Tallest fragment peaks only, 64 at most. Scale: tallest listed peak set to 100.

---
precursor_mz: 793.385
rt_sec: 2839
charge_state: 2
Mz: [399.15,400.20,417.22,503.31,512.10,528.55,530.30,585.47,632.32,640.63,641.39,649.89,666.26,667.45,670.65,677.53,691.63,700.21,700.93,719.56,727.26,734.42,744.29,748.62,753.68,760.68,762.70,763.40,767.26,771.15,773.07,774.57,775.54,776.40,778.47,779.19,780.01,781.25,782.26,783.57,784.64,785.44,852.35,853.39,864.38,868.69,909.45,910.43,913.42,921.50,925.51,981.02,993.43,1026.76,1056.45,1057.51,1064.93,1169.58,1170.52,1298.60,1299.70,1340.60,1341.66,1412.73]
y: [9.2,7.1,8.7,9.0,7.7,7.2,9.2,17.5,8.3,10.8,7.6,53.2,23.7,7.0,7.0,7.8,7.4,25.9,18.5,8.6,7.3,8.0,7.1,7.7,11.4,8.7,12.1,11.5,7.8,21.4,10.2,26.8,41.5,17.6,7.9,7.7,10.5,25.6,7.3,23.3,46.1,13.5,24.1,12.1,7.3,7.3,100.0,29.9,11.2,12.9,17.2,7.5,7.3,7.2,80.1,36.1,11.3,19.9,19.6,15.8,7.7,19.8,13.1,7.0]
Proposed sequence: WTELFGGEYKEAR
Probability: 99%
Elemental formula: C73H104N18O22
Intensity explained: 53%
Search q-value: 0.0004
Measured neutral mass: 1584.755 Da
Residues the ladder does not order: W1-T2, G7-E8, K10-E11, A12-R13
Peaks accounted for:
* 909.45 = y8
* 1056.45 = y9
* 649.89 = y11^2
* 784.64 = prec-H2O^2
* 1057.51 = y9+i
* 910.43 = y8+i
* 852.35 = y7
* 666.26 = y5
* 1169.58 = y10
* 1340.60 = b11
* 585.47 = y10^2
* 1298.60 = y11
* 1341.66 = b11+i
* 853.39 = y7+i
* 530.30 = b4
* 399.15 = b3-H2O
* 503.31 = y4
* 417.22 = b3
* 734.42 = b6
* 778.47 = y6-NH3
* 1299.70 = y11+i
* 512.10 = b4-H2O
* 667.45 = y5+i

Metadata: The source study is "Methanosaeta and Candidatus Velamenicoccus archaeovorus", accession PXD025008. Sample details: run type: fraction series; organism: Methanosaeta and Candidatus Velamenicoccus archaeovorus (enrichment culture); material: cells; medium: methanogenic medium with limonene as carbon source; fraction: gel slice 10. Digested with trypsin. Precursors were fragmented using CID; instrument: LTQ Orbitrap Velos. MS2 resolution: low (0.5 m/z tolerance).